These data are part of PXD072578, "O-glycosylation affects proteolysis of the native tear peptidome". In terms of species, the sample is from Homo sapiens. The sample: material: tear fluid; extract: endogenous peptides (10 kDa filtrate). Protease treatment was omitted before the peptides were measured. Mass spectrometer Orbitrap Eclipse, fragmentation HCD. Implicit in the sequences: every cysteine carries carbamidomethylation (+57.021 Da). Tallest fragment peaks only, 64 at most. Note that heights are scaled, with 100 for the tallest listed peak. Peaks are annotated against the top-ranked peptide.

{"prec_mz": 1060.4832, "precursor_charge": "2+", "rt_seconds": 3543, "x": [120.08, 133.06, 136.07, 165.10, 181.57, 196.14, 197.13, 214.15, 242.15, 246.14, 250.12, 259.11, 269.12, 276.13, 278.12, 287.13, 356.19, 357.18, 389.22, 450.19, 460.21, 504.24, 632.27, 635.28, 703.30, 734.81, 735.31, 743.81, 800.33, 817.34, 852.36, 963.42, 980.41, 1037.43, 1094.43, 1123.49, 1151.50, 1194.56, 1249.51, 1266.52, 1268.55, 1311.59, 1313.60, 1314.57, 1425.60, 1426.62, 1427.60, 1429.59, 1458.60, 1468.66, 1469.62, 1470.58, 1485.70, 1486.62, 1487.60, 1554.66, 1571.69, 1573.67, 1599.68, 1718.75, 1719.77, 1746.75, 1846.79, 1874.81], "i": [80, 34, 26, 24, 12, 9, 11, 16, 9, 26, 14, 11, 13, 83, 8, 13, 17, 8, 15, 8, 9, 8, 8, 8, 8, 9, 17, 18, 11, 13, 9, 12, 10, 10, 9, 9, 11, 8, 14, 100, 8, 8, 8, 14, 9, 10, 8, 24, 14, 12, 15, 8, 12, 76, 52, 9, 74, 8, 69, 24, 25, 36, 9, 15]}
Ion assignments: 120.08: imm(F), 133.06: y1, 136.07: imm(Y), 214.15: internal QI-CO, 242.15: internal QI, 246.14: y2, 269.12: b3-H2O, 276.13: internal FQ, 287.13: b3, 356.19: y3-H2O, 357.18: y3-NH3, 389.22: internal IFQ, 450.19: b4, 460.21: internal DRST, 504.24: y4-NH3, 635.28: b6, 734.81: b14-H2O++, 735.31: b14-NH3++, 743.81: b14++, 963.42: b9, 1151.50: b11, 1249.51: b12-NH3, 1266.52: b12, 1429.59: b13, 1468.66: y13-NH3, 1469.62: b14-NH3, 1485.70: y13, 1486.62: b14, 1571.69: a15, 1599.68: b15, 1746.75: b16, 1874.81: b17
Best candidate: ATNYNAGDRSTDYGIFQIN
ID confidence: near certain
Next best: none found
Mods: none; Molecular formula: C91H134N26O33; Intensity explained: 69%; Bond coverage: 12 of 18; Neutral mass: 2118.952 Da